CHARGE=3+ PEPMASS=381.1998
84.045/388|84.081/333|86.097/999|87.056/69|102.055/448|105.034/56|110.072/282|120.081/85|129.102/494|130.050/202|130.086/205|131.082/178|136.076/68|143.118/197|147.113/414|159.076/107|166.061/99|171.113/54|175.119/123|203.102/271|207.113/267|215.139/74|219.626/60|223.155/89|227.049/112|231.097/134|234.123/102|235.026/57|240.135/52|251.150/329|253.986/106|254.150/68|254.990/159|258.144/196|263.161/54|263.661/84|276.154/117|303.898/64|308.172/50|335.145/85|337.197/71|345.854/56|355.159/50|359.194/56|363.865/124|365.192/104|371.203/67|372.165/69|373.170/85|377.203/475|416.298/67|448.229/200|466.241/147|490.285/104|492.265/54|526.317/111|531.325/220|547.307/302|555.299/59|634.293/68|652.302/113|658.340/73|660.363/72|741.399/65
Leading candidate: IHGGTEGLTEK
Certainty: 99%
Modifications: none | Theoretical neutral mass: 1140.5775 Da | Precursor error: +0.1 ppm | Share of listed intensity explained: 70% | Cleavages seen: 9 of 10 | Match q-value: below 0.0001 | Organism: Arabidopsis thaliana | Measured neutral mass: 1140.578 Da
Fragment matches:
imm(E-H2O)	84.045
imm(K-NH3)	84.081
imm(L/I)	86.097
imm(E)	102.055
imm(H)	110.072
y(1)-H2O	129.102
y(1)-NH3	130.086
internal GT-CO	131.082
internal GL-CO	143.118
y(1)	147.113
internal GT	159.076
internal GL	171.113
internal TE-CO	203.102
internal LT	215.139
a(2)	223.155
internal TE	231.097
b(2)	251.150
y(2)-H2O	258.144
y(2)	276.154
b(3)	308.172
a(4)	337.197
y(3)-H2O	359.194
b(4)	365.192
y(3)	377.203
b(5)-H2O	448.229
b(5)	466.241
y(4)	490.285
y(5)	547.307
b(7)-H2O	634.293
b(7)	652.302
y(6)-H2O	658.340

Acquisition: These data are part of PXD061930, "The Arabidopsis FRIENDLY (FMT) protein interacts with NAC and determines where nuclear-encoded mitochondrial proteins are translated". Origin (species): Arabidopsis thaliana. Sample conditions: material: seedlings; time: 8 days growth, 6 h biotin labelling; medium: liquid medium; extract: streptavidin-purified biotinylated proteins, on-bead trypsin digest. The proteins were cleaved with trypsin. The instrument in this experiment was Q Exactive Plus.